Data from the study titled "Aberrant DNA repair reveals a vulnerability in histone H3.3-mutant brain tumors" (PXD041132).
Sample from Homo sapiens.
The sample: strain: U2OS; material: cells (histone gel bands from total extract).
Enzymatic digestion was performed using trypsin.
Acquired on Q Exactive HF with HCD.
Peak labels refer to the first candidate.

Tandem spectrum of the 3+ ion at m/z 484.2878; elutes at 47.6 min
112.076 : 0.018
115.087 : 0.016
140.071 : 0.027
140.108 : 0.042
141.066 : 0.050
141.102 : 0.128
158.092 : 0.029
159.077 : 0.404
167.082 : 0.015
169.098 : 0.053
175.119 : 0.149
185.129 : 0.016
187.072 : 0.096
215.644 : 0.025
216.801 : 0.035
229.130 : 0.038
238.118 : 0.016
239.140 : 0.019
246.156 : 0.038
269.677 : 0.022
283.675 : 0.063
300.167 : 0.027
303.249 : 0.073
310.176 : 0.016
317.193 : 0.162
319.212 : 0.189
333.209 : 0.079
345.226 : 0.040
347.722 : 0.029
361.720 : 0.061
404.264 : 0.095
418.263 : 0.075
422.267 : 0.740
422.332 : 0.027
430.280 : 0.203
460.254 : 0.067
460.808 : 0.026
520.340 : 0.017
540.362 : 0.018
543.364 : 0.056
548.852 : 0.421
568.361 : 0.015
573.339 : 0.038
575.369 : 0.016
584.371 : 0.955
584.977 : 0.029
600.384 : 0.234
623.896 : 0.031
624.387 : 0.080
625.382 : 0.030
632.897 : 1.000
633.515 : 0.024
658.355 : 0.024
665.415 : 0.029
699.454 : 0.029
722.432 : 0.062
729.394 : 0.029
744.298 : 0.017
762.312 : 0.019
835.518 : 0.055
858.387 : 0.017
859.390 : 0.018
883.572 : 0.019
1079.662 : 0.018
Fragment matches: 175.119 y1 +R | 246.156 y2 +A | 317.193 y3 +A | 430.280 y4 +I | 215.644 y4^2+ | 543.364 y5 +L | 600.384 y6 +G | 699.454 y7 +V | 883.572 y8 +K(prop) | 520.340 y9^2+ +R | 548.852 y10^2+ +G | 584.371 y11^2+ +A | 632.897 y12^2+ +P | 422.267 y12^3+ | 187.072 b2 +DA | 158.092 y1-NH3 | 229.130 y2-NH3 | 300.167 y3-NH3 | 1079.662 y10-NH3 | 624.387 y12-NH3^2+ | 159.077 a2 | 141.102 int(AP-CO) | 169.098 int(AP) | 185.129 int(IA) | 665.415 int(PAGRK(prop)V)
Possible sequences:
* DAPAGRK(prop)VGLIAAR | 0.90
Modified residues: propionylation on K7
Calculated monoisotopic mass: 1449.8416 Da
Mass error: -0.0 ppm
Intensity explained: 76%
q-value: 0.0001
From protein: Large ribosomal subunit protein uL2 (RPL8, P62917)
Location: 228-241
Organism: Homo sapiens
Measured neutral mass: 1449.842 Da